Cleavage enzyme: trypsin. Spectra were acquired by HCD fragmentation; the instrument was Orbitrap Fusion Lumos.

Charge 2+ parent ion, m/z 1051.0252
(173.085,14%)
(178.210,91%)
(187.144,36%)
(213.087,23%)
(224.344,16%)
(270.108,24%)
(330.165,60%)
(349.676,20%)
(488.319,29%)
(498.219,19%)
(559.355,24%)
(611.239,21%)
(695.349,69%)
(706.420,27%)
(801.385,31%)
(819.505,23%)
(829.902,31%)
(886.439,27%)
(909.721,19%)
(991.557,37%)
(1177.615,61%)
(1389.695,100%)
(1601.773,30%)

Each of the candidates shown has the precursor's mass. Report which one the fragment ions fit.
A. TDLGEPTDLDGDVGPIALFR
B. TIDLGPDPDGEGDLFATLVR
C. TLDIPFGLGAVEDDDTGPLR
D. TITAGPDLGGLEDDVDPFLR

Answer: B (TIDLGPDPDGEGDLFATLVR).

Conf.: 99%
Interpreted peaks:
ion	m/z
a2	187.144
internal PD	213.087
internal GPD	270.108
b3	330.165
y4	488.319
y5	559.355
y13++	695.349
y6	706.420
y15++	801.385
y7	819.505
y16++	829.902
y17++	886.439
y9	991.557
y11	1177.615
y13	1389.695
y15	1601.773